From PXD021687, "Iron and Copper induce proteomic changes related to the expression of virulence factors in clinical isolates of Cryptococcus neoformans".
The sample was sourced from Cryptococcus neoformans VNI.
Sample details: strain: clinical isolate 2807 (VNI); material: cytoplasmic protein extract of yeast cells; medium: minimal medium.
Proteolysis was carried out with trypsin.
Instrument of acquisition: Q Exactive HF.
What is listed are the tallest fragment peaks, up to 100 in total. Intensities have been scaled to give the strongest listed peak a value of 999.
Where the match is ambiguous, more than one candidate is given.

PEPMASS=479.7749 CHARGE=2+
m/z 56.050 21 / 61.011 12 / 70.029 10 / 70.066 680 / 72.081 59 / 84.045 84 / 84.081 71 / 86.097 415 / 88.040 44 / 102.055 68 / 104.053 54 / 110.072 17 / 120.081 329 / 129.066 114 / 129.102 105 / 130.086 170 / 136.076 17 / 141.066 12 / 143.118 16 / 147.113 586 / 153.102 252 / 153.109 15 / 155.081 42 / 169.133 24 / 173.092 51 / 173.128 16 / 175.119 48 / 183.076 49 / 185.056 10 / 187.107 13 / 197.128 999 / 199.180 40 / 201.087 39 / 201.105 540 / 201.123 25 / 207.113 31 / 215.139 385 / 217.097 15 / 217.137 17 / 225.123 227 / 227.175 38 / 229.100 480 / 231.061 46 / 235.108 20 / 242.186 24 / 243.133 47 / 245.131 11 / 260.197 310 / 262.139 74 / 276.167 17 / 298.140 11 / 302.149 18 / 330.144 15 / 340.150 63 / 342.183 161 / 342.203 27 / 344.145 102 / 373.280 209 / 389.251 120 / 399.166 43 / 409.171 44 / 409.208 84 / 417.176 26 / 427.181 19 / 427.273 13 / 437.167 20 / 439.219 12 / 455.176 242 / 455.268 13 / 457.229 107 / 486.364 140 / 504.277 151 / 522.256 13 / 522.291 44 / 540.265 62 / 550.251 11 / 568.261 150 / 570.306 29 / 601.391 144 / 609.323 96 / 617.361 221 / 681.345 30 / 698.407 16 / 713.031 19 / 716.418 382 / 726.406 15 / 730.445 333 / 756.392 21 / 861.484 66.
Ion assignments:
175.119: y1 +R
276.167: y2 +T
389.251: y3 +I
504.277: y4 +D
617.361: y5 +L
730.445: y6 +L
861.484: y7 +M
229.100: b2 +PM
342.183: b3 +L
455.268: b4 +L
201.105: a2
427.273: a4
342.203: internal LLD
70.066: P immonium
86.097: L/I immonium
88.040: D immonium
104.053: M immonium
Candidate peptides: {"PMLLDITR": "very high, 98%"}
Modified residues: none | Elemental formula: C42H75N11O12S | Precursor error: +3.7 ppm | Bond coverage: 7 of 7 | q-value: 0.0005 | Source protein: Coatomer subunit beta' (CNAG_04074, J9VLV1) | Species: Cryptococcus neoformans
Probably co-isolated: EIDDLLIK (2+, m/z 479.78): y1 147.113, b2 243.133, y2 260.197, y3 373.280, y4 486.364, y5 601.391, y6 716.418